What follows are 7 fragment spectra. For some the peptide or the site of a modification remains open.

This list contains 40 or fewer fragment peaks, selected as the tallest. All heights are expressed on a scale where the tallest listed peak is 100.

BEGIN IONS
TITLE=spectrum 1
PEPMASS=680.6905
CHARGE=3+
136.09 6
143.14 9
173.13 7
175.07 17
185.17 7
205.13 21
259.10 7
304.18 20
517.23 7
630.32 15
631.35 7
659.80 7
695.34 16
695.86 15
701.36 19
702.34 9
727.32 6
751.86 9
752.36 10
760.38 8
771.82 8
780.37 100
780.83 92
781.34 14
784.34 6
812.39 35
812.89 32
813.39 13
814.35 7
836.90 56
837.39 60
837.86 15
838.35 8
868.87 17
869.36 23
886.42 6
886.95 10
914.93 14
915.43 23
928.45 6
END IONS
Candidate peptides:
* FGVIGLAVM[Oxidation]GENLALNVER + a sodium ion in place of a proton (+21.982 Da) (site open) (0.90)
Ion assignments: y1 175.07, y4 517.23, y4²⁺ 259.10, y5 630.32, y6 701.36, y8 928.45, y13²⁺ 727.32, y15²⁺ 812.39, b2 205.13, b9-H2O 886.42, y2 or b3 304.18, y16²⁺ or b17²⁺ 868.87, y5+i 631.35, y6+i 702.34

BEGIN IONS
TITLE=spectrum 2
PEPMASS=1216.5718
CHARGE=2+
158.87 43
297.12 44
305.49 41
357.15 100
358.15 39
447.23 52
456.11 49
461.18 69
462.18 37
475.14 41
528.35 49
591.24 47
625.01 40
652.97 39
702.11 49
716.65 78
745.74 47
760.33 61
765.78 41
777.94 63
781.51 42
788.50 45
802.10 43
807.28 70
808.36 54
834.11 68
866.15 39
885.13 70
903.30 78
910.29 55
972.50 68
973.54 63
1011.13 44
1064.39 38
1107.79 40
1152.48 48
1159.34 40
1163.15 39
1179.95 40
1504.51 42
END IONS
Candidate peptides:
* LDQVPGGYVGSGFSNFGSSN[Deamidated]GASVK (0.55)
Ion assignments: y5 461.18, y9 807.28, y17²⁺ 802.10, b3 357.15, b4 456.11

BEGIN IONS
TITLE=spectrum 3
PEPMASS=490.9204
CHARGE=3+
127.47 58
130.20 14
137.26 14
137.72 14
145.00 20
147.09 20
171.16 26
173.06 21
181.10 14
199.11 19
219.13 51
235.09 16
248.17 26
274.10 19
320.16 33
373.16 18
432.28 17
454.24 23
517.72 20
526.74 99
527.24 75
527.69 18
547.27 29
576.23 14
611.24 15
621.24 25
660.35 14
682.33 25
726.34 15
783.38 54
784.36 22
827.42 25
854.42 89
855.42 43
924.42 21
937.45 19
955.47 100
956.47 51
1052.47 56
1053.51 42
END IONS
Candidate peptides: none found

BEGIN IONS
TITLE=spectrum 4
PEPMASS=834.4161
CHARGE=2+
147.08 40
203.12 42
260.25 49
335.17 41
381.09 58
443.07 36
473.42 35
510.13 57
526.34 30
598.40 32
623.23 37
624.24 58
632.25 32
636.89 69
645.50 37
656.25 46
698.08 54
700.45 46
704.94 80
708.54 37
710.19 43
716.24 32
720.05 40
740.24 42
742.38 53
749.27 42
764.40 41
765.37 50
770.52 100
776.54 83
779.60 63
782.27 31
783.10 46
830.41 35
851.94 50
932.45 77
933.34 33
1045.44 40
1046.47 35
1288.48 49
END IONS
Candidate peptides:
* DAGHELLNTEN[Deamidated]NVIK (0.75)
* DAGHELLN[Deamidated]TENNVIK (0.20)
Ion assignments (first sequence): y1 147.08, y2 260.25, y4 473.42, y8 932.45, y9 1045.44, b4 381.09, b5 510.13, b6 623.23, b11²⁺ 598.40, b13²⁺ 704.94, y8+i 933.34

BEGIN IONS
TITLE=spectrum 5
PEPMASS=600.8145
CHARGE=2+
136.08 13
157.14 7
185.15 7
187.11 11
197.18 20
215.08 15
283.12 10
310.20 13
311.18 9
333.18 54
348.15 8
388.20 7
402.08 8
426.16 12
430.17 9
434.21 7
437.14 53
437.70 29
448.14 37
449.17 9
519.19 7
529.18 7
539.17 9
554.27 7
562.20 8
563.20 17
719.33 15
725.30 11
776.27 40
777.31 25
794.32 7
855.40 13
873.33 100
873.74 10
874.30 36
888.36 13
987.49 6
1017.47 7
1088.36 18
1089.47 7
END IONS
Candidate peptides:
* ITIPGGVDN[Deamidated]GTR (0.99)
Theoretical neutral mass: 1199.6146 Da
Matched intensity: 64%
Bond coverage: 8 of 11
Residues whose order the peaks leave open: I1-T2, G10-R12
Ion assignments: y3 333.18, y4 448.14, y5 563.20, y7 719.33, y8 776.27, y9 873.33, y9²⁺ 437.14, b2 215.08, b6 539.17, y1-H2O 157.14, y4-H2O 430.17, y9-H2O 855.40, b2-H2O 197.18, b3-H2O 310.20, a2 187.11, y4+i 449.17, y8+i 777.31

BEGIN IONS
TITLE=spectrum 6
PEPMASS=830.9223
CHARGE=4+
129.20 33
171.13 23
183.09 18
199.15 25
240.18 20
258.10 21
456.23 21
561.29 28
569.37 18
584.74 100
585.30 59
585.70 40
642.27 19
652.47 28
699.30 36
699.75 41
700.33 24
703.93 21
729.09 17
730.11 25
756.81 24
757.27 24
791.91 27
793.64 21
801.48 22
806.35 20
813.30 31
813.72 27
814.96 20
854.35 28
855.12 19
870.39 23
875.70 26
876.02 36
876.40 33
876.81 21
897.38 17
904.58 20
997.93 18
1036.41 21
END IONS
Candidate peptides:
* VVEQLKPLLDKGDM[Oxidation]IIDGGN[Deamidated]SLYEDTERR (0.85)
Theoretical neutral mass: 3319.6606 Da
Matched intensity: 37%
Bond coverage: 10 of 28
Residues whose order the peaks leave open: E3-Q4, P7-M14, G18-N20, S21-D25, T26-R29
Ion assignments: y4 561.29, y9²⁺ 584.74, y12²⁺ 699.75, y13²⁺ 756.81, y14²⁺ 813.30, y15²⁺ 870.39, y23³⁺ 875.70, b2 199.15, b4 456.23, b5 569.37, b14²⁺ 791.91, a2 171.13, b17³⁺ or y10²⁺ 642.27

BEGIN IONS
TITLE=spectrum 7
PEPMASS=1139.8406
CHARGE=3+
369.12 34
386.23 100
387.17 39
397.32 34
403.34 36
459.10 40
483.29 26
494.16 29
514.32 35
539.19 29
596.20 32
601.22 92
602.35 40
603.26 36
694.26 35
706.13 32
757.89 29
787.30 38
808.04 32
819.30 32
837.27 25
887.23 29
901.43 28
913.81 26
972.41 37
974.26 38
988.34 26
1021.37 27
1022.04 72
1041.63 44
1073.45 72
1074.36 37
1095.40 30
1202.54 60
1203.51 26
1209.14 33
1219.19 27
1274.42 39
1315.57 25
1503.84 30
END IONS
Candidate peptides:
* TVYGAGYC[Carbamidomethyl]LELPSNGSSTNNEETANWSQPNR isolated at M+1 (0.90)
Theoretical neutral mass: 3415.5011 Da
Matched intensity: 43%
Bond coverage: 9 of 30
Residues whose order the peaks leave open: T1-L11, P12-E21, P29-R31
Ion assignments: y3 386.23, y4 514.32, y5 601.22, y6 787.30, y7 901.43, y8 972.41, y9 1073.45, y10 1202.54, y20²⁺ 1095.40, b25²⁺ 1315.57, b7-H2O 694.26, y5+i 602.35, y9+i 1074.36, y10+i 1203.51

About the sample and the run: The biological material was derived from Trichodesmium erythraeum IMS101. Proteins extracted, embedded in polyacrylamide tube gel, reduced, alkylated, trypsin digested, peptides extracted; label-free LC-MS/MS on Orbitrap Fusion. Conditions of this sample: strain: IMS101. Proteolysis was carried out with trypsin. Run on Orbitrap Fusion. Fragments were measured at unit resolution, so match them within 0.5 m/z.